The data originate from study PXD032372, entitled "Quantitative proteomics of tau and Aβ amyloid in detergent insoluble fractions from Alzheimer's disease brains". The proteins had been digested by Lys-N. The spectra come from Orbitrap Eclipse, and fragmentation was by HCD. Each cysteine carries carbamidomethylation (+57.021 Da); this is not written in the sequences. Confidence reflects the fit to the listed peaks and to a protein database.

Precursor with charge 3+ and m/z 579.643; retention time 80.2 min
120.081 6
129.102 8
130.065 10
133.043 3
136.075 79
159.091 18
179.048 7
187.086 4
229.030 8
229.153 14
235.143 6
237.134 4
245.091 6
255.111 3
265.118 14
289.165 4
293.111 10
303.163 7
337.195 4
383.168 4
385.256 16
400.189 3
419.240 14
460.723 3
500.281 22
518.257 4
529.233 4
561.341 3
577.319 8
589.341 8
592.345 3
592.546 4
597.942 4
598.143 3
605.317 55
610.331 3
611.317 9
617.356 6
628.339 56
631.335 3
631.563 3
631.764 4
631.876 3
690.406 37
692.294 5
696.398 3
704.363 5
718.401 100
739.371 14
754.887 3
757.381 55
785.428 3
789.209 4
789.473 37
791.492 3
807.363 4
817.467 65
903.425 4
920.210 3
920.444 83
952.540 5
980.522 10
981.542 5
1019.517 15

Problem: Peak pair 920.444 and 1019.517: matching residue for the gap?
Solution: The match is valine (V): gap 99.073, residue mass 99.068.

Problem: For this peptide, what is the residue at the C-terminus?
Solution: It is leucine or isoleucine (L/I).

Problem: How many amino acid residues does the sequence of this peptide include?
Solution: It has 13 residues.

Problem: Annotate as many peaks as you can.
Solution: y2 +PL (229.153) | y3 +R (385.256) | y4 +D (500.281) | y5 +Q (628.339) | y6 +E (757.381) | y7 +Y (920.444) | y7++ (460.723) | y8 +V (1019.517) | b3 +RYV (419.240) | b4 +W (605.317) | b4++ (303.163) | b5 +L (718.401) | b6 +V (817.467) | b7 +Y (980.522) | b11++ (754.887) | y5-H2O (610.331) | y5-NH3 (611.317) | y6-H2O (739.371) | y7-NH3 (903.425) | a4 (577.319) | a5 (690.406) | a6 (789.473) | a7 (952.540) | YE-CO internal (265.118) | YE internal (293.111) | QDR internal (400.189) | EQDR internal (529.233) | Y immonium (136.075) | W immonium (159.091)

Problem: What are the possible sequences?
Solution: RYVWLVYEQDRPL (secure)

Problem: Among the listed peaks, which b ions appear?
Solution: b3, b4, b5, b6, b7 and b11.

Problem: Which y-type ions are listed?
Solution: y2, y3, y4, y5, y6, y7 and y8.

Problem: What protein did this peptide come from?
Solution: Phosphatidylethanolamine-binding protein 1 (PEBP1, P30086), residues 119 to 131.

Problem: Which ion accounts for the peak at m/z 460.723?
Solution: The ion y7++ accounts for m/z 460.723: the last 7 residues (YEQDRPL), charge 2+.